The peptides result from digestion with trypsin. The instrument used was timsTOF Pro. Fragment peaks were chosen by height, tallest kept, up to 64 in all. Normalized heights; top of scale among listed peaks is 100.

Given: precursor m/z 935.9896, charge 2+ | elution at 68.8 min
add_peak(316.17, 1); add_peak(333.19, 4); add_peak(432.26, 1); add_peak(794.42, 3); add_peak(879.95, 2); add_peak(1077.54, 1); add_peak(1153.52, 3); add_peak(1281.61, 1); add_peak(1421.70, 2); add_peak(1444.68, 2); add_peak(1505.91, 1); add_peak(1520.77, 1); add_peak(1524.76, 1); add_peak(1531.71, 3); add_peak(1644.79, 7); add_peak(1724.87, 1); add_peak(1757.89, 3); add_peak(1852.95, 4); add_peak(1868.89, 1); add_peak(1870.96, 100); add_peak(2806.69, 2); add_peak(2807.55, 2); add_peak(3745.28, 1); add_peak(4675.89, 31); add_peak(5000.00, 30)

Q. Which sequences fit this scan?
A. {"LLLSYKDEDNFTVWK": "99%"}

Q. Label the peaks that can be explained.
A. 316.17 [y2-NH3] | 333.19 [y2] | 432.26 [y3] | 794.42 [y6] | 1077.54 [b9] | 1153.52 [y9] | 1281.61 [y10] | 1421.70 [b12-H2O] | 1444.68 [y11] | 1520.77 [b13-H2O] | 1531.71 [y12] | 1644.79 [y13] | 1870.96 [precursor]

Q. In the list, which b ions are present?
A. b9.

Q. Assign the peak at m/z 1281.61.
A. The signal at m/z 1281.61 corresponds to y10, namely the last 10 residues (KDEDNFTVWK), charge 1+.